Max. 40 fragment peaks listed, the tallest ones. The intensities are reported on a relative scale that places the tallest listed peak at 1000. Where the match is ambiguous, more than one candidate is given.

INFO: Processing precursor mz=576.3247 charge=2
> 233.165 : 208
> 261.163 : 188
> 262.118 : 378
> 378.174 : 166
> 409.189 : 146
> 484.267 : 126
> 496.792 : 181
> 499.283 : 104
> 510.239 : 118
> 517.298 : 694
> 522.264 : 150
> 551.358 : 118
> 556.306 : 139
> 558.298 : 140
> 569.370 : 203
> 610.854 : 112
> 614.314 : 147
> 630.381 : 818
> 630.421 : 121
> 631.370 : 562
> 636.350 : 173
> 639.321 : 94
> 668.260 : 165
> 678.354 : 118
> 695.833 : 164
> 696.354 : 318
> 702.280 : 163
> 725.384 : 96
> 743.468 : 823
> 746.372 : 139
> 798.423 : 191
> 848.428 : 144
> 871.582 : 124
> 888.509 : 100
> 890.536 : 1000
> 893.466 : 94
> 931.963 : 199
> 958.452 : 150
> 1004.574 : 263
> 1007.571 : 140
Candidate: FNFIIEQIK
How sure: 0.99
Modified residues: none | Elemental formula: C56H86N12O14 | Precursor error: -3.3 ppm | Explained intensity: 46% | Bond coverage: 5 of 8 | Species: Mus musculus
Labelled peaks: 262.118 is b2, 409.189 is b3, 499.283 is y4-H2O, 517.298 is y4, 522.264 is b4, 630.381 is y5, 743.468 is y6, 890.536 is y7, 1004.574 is y8

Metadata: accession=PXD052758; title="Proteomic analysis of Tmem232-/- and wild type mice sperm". Sample origin: Mus musculus. Sample details: material: sperm from caudal epididymis; time: 8 weeks old; multiplexed genotypes: Tmem232 knockout and wild type. Proteolysis: trypsin. Run on timsTOF Pro. Charge deconvolution was applied to those fragments whose charge was readable.